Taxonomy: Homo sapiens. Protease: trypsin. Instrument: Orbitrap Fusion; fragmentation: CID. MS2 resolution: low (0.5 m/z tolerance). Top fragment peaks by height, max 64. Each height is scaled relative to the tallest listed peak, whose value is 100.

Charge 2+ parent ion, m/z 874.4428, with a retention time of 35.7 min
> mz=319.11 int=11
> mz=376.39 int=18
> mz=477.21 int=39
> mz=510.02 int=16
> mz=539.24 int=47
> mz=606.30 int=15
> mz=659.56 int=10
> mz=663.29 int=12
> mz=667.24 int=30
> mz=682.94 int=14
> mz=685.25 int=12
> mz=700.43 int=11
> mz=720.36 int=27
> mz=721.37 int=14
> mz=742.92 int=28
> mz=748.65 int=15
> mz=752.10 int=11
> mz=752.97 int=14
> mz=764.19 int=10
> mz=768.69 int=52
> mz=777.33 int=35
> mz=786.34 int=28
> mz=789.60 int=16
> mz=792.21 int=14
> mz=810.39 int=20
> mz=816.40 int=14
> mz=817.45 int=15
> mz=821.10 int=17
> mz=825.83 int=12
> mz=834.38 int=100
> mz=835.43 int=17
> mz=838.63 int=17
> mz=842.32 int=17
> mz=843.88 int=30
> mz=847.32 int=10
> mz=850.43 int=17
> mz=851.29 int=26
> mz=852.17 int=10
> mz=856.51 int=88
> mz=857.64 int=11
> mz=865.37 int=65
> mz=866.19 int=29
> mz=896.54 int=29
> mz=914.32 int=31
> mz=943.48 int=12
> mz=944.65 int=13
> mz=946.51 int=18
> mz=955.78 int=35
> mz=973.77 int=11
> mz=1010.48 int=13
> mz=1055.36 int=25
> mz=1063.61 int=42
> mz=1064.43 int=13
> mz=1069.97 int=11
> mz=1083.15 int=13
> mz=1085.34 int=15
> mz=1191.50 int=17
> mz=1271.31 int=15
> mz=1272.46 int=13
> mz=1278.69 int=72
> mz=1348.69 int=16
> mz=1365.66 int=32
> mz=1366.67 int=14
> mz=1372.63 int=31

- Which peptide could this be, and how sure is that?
  ASSHSSQTQGGGSVTK[TMT6plex]
Posterior probability: 0.99

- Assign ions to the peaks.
  834.38 [y7]; 1278.69 [y11]; 865.37 [precursor-H2O++]; 539.24 [b6-H2O]; 1063.61 [y9]; 477.21 [y2]; 777.33 [y6]; 1365.66 [y12]; 1372.63 [b15]; 914.32 [b9]; 667.24 [b7-H2O]; 786.34 [b8]; 720.36 [y5]; 376.39 [y1]; 835.43 [y7 isotope]; 1191.50 [y10]; 1348.69 [y12-NH3]; 1271.31 [b14]; 817.45 [y7-NH3]; 1085.34 [b12]; 1366.67 [y12 isotope]; 721.37 [y5 isotope]; 816.40 [y7-H2O]; 1272.46 [b14 isotope]; 1010.48 [b11-H2O]; 1064.43 [y9 isotope]; 685.25 [b7]; 663.29 [y4]; 752.10 [y13++]

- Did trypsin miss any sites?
  No, none.